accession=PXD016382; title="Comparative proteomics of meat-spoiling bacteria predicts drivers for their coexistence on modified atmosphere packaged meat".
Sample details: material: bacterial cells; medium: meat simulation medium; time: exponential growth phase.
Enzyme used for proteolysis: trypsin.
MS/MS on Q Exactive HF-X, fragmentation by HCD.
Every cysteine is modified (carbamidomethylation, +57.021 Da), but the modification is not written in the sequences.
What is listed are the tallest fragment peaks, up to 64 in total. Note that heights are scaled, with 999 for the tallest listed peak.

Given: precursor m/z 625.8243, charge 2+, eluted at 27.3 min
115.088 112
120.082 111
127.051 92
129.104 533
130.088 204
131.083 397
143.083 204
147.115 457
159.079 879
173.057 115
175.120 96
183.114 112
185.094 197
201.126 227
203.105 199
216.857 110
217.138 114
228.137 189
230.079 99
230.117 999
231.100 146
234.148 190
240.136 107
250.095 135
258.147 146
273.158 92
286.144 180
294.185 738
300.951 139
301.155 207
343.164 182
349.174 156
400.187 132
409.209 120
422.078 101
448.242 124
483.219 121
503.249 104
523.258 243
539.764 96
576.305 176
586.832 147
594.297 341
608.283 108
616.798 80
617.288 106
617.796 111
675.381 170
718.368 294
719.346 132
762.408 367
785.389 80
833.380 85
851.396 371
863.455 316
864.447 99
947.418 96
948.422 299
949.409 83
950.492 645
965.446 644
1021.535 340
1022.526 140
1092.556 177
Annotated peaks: y1 147.115; y2 234.148; y3 349.174; y4 448.242; y5 576.305; y6 675.381; y7 762.408; y8 863.455; y9 950.492; y10 1021.535; y11 1092.556; b2 159.079; b3 230.117; b4 301.155; y1-H2O 129.104; y1-NH3 130.088; b9-H2O 785.389; a2 131.083; a4 273.158; int. AA-CO 115.088; int. AA 143.083; int. VQ 228.137; int. QVD 343.164
Rank 1: SAAASTSVQVDSK - very strong, 99%
Modifications: none
Formula: C50H87N15O22
Explained intensity: 50%
Bond coverage: 11 of 12
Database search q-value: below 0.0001
Order taken from the database: S1-A2